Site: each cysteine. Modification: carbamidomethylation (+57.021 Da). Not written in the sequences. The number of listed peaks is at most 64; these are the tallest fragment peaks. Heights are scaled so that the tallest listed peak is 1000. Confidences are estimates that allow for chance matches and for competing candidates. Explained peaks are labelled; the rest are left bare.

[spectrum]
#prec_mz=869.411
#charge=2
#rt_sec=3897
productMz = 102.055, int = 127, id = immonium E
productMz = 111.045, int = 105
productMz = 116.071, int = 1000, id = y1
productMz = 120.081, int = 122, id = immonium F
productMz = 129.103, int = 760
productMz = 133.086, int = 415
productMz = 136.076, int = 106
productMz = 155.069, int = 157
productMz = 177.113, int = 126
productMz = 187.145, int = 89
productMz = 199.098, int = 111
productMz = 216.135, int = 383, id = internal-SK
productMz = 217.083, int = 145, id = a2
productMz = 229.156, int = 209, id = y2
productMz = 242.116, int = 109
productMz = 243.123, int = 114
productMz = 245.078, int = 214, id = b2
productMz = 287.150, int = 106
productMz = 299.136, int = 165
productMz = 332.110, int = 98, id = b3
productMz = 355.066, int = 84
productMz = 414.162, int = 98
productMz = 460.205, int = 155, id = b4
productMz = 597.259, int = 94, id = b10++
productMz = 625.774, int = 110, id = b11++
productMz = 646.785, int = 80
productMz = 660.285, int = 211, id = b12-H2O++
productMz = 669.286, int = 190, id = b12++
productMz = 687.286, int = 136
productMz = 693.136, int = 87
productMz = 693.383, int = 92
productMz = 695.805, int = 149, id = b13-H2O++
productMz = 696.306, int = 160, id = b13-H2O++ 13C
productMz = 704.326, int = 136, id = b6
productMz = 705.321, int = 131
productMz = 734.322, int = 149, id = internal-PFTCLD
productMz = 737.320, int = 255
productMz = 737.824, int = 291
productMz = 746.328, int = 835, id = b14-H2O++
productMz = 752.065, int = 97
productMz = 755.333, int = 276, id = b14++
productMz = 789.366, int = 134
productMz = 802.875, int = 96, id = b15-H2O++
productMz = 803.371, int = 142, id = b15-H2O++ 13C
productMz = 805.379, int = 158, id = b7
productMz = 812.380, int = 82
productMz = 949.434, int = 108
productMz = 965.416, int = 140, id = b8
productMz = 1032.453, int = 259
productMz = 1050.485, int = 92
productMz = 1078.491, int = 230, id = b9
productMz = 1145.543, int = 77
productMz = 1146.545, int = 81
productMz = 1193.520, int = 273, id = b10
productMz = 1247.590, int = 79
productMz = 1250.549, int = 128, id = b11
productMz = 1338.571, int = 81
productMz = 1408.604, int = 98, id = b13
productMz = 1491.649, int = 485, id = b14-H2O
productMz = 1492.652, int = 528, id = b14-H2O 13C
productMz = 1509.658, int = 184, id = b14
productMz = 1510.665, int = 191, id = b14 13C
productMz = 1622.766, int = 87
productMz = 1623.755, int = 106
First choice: DESKPFTCLDGSATIP
Estimated probability: 99%
Elemental formula: C74H116N18O28S | Explained intensity: 60% | Backbone bonds with an ion: 13 of 15 | Species: Homo sapiens | Residues whose order the peaks leave open: D1-E2, P5-F6

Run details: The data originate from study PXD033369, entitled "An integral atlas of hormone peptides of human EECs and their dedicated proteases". The sample was taken from Homo sapiens. Experimental condition: genotype: wild type. The peptides went into the measurement without being digested by a protease. Measurements were performed with Orbitrap Exploris 480 as the instrument.